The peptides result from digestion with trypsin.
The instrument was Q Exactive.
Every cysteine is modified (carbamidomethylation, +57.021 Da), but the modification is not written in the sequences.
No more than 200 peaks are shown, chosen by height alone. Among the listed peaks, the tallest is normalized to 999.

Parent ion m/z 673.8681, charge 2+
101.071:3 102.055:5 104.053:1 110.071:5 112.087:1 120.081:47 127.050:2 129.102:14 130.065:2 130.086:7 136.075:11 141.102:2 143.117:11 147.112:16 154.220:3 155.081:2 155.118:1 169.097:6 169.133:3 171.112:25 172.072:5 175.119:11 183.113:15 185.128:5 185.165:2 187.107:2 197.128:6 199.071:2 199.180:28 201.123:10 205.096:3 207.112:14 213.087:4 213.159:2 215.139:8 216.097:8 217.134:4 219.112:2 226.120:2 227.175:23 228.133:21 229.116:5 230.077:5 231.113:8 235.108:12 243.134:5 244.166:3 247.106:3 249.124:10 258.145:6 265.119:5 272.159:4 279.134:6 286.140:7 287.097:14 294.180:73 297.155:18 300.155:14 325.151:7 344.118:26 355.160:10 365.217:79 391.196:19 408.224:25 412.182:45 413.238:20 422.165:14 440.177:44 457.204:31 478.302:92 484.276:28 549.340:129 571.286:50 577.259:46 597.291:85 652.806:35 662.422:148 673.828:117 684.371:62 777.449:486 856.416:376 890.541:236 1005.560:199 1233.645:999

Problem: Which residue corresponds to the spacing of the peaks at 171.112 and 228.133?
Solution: Taking the difference yields 57.021, in agreement with glycine (G), residue mass 57.021.

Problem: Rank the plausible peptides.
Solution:
  IGGNDLDIALAFK (confidence 0.99)

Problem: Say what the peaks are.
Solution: 147.112 is y1; 294.180 is y2; 365.217 is y3; 478.302 is y4; 549.340 is y5; 662.422 is y6; 777.449 is y7; 890.541 is y8; 1005.560 is y9; 1233.645 is y12; 171.112 is b2; 228.133 is b3; 457.204 is b5; 129.102 is y1-H2O; 130.086 is y1-NH3; 325.151 is b4-NH3; 440.177 is b5-NH3; 143.117 is a2; 172.072 is internal-GN; 185.128 is internal-IA; 201.123 is internal-DL-CO; 219.112 is internal-AF; 229.116 is internal-DL; 230.077 is internal-ND; 287.097 is internal-GND; 300.155 is internal-DIA; 344.118 is internal-GGND; 413.238 is internal-LDIA; 120.081 is Imm-F

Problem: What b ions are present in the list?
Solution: b2, b3 and b5.